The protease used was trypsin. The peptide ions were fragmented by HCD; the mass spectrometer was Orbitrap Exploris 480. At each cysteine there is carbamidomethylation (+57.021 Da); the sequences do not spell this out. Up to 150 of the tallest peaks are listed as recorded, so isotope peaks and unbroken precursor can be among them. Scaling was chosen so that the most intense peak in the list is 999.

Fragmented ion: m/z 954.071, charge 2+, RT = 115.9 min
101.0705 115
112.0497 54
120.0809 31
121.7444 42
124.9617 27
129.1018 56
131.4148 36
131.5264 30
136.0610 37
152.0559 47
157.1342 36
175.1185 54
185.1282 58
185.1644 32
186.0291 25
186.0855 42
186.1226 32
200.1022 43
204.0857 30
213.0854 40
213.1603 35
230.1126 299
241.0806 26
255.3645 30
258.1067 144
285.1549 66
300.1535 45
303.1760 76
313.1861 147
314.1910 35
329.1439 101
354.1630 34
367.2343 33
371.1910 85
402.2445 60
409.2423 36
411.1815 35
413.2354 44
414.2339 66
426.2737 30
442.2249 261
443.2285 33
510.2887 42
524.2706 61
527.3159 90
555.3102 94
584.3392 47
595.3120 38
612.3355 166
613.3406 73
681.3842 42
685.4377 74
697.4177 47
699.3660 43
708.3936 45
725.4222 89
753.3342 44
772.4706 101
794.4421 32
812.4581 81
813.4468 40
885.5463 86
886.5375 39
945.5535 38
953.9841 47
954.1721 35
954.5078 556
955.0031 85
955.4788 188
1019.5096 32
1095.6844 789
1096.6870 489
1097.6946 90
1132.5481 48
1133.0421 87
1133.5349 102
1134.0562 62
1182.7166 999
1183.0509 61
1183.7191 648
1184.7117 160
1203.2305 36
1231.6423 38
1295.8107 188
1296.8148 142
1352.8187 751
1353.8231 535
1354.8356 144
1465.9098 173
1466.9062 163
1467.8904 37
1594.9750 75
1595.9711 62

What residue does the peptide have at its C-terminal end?
Arginine, symbol R.

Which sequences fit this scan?
LAQELGISPILSGLLVQR [99%]

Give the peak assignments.
175.1185	y1
303.1760	y2
402.2445	y3
685.4377	y6
772.4706	y7
885.5463	y8
1095.6844	y10
1182.7166	y11
1295.8107	y12
1352.8187	y13
1465.9098	y14
1594.9750	y15
185.1282	b2
313.1861	b3
442.2249	b4
555.3102	b5
612.3355	b6
725.4222	b7
812.4581	b8
595.3120	b6-NH3
708.3936	b7-NH3
794.4421	b8-H2O
157.1342	a2
414.2339	a4
527.3159	a5
584.3392	a6
697.4177	a7
945.5535	p-NH3++
185.1644	internal-LV-CO
200.1022	internal-AQ
213.1603	internal-LV
230.1126	internal-QE-CO
258.1067	internal-QE
300.1535	internal-ELG
329.1439	internal-AQE
371.1910	internal-QEL
413.2354	internal-ELGI
101.0705	imm(Q)
314.1910	b3 iso1
443.2285	b4 iso1
613.3406	b6 iso1
1096.6870	y10 iso1
1097.6946	y10 iso2
1183.7191	y11 iso1
1296.8148	y12 iso1
1353.8231	y13 iso1
1354.8356	y13 iso2
1466.9062	y14 iso1
1595.9711	y15 iso1

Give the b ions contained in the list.
b2, b3, b4, b5, b6, b7 and b8.

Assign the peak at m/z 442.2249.
The peak at m/z 442.2249 is the ion b4, which here means the first 4 residues (LAQE), charge 1+.

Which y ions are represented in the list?
y1, y2, y3, y6, y7, y8, y10, y11, y12, y13, y14 and y15.